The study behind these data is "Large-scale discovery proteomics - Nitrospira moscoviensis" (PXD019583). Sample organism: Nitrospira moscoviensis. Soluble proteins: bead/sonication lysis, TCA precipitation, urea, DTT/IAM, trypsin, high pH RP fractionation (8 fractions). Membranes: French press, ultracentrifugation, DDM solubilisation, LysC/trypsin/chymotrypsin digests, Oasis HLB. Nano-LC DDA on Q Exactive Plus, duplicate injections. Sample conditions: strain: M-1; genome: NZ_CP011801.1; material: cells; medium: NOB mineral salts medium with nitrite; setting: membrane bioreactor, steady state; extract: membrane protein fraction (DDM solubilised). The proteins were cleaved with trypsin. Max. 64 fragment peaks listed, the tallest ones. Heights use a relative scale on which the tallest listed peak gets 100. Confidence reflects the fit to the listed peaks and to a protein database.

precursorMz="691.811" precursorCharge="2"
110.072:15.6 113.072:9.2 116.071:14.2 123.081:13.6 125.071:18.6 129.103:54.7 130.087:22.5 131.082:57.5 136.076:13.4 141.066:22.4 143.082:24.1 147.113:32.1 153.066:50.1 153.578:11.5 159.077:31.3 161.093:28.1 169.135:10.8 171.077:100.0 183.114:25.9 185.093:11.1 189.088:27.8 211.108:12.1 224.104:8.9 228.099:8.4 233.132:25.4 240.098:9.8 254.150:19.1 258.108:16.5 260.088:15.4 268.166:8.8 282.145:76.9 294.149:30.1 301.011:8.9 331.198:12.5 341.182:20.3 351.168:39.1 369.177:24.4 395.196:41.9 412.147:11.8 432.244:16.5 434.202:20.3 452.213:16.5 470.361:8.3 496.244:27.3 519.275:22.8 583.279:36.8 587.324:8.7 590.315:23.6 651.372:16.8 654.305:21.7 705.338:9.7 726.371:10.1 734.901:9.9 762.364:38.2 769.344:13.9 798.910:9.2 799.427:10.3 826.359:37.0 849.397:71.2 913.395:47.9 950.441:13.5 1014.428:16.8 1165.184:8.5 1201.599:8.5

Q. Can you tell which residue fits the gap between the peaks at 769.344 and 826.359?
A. Peak-to-peak difference 57.015; matches glycine (G), residue mass 57.021.

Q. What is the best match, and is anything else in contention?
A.
1. (-17.03)-QVASTSGDASTTM(+15.99)K (almost certain)

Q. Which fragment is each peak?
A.
| m/z | ion |
|---|---|
| 282.145 | b3 |
| 849.397 | y9-64 |
| 129.103 | y1-18 |
| 913.395 | y9 |
| 395.196 | y3 |
| 351.168 | b4-18 |
| 762.364 | y8-64 |
| 826.359 | y8 |
| 583.279 | y5 |
| 147.113 | y1 |
| 294.149 | y2 |
| 496.244 | y4 |
| 183.114 | a2 |
| 369.177 | b4 |
| 590.315 | y6-64 |
| 519.275 | y5-64 |
| 130.087 | y1-17 |
| 654.305 | y6 |
| 341.182 | a4 |
| 254.150 | a3 |
| 452.213 | b5-18 |
| 432.244 | y4-64 |
| 260.088 | int SGD |
| 769.344 | y7 |
| 950.441 | y10-64 |
| 331.198 | y3-64 |
| 211.108 | b2 |
| 705.338 | y7-64 |

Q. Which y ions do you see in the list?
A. y1, y2, y3, y4, y5, y6, y7, y8 and y9.

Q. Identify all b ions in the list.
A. b2, b3 and b4.